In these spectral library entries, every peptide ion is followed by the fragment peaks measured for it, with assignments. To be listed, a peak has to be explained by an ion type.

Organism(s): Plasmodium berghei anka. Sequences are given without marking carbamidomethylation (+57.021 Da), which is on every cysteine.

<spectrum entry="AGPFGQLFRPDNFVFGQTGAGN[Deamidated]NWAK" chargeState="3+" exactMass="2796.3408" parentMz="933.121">
<mz_array>1251.574 1104.506 919.427 818.380 518.272 1546.779 974.520 724.360 690.320 1213.086 1447.709 1064.006 430.208 650.825 1518.786 1120.547 773.893 345.192 404.229 1286.622 1350.647 761.358 1419.715 633.297 1030.461 1693.846 226.118 1087.479 1186.598 474.198 1234.559 1300.644 218.150 1750.864 671.352 1184.579 1233.567 333.156 1086.494 1519.771 327.129 541.238 1204.087 1029.474 558.268 654.326 373.187 617.285 302.150 715.351 402.214 159.091 939.967 501.245 902.407 1112.040</mz_array>
<intensity_array>100 82 80 78 63 44 43 43 37 34 22 21 20 20 19 18 18 18 18 17 16 16 16 16 15 14 13 13 13 12 12 12 11 11 10 9 9 9 9 8 8 7 7 7 7 7 6 6 6 6 5 5 5 5 5 4</intensity_array>
<annotation>"y12" "y11" "y9" "y8" "y4" "b14" "b9" "b13 2+" "y6" "y22 2+" "b13" "y19 2+" "b5" "b12 2+" "a14" "y20 2+" "b14 2+" "a4" "y3" "y23 2+" "y13" "y7" "a13" "y5" "y10-NH3" "b15" "b3" "y11-NH3" "b11" "int. PDNF" "y12-NH3" "b12" "y2" "b16" "b7" "y21 2+" "y12-H2O" "int. FGQ" "y11-H2O" "a14 isotope" "int. PDN" "b6-NH3" "y22-H2O 2+" "y10-H2O" "b6" "b7-NH3" "b4" "y12-H2O 2+" "int. GPF" "b13-H2O 2+" "a5" "Imm-W" "b17 2+" "y4-NH3" "y9-NH3" "y20-NH3 2+"</annotation>
</spectrum>
Match probability: 95%